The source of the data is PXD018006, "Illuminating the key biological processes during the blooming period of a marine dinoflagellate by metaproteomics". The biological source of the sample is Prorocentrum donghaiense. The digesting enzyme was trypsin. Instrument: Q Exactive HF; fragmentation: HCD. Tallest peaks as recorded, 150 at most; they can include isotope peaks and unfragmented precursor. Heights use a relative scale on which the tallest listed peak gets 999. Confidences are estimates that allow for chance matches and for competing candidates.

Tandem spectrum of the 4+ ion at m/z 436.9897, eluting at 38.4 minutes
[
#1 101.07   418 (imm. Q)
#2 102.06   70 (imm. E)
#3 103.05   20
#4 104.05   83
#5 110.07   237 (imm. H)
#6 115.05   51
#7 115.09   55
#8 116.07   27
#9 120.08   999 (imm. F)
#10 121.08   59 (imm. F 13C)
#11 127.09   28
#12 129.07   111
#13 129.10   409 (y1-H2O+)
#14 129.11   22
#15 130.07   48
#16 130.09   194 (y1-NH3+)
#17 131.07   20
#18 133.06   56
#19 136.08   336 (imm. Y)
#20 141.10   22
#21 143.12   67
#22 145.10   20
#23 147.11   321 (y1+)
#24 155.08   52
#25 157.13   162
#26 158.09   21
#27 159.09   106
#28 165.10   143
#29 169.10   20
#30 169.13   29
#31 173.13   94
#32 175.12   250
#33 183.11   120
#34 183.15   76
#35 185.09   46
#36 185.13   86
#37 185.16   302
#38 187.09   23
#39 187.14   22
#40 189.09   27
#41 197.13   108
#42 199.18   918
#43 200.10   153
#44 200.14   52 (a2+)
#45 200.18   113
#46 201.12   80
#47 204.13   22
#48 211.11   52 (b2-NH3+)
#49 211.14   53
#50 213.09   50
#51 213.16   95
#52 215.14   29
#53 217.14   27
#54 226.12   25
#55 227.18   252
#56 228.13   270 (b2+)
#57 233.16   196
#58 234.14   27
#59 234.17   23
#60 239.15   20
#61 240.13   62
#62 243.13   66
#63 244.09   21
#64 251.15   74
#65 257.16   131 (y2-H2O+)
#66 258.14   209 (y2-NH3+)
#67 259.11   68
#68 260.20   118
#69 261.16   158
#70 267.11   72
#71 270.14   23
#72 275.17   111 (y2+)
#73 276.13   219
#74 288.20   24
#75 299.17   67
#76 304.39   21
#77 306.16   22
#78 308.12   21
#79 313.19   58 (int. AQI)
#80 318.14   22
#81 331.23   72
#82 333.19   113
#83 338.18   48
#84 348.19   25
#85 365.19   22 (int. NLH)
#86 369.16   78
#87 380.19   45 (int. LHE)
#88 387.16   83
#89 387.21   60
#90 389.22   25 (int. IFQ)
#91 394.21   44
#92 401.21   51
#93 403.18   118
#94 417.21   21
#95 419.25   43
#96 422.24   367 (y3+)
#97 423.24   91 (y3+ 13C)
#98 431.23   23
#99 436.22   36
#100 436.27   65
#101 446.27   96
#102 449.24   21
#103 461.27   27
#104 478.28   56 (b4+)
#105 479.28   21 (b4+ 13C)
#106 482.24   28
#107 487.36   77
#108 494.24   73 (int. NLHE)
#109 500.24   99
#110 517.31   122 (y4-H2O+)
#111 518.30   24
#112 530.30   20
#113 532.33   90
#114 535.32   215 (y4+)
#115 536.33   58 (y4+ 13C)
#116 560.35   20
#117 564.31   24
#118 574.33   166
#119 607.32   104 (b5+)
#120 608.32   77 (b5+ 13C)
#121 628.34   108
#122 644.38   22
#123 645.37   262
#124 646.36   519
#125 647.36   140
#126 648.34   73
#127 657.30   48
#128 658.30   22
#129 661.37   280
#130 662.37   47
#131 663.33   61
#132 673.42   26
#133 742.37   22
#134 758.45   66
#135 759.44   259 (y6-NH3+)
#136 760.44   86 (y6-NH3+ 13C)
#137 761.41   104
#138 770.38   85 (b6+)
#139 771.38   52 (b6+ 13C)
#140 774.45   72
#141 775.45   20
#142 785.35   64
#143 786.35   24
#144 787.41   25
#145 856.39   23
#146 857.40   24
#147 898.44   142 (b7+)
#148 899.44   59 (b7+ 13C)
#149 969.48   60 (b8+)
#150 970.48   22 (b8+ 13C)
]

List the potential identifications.
LNLHEYQAQIIFQK
Estimated confidence: very strong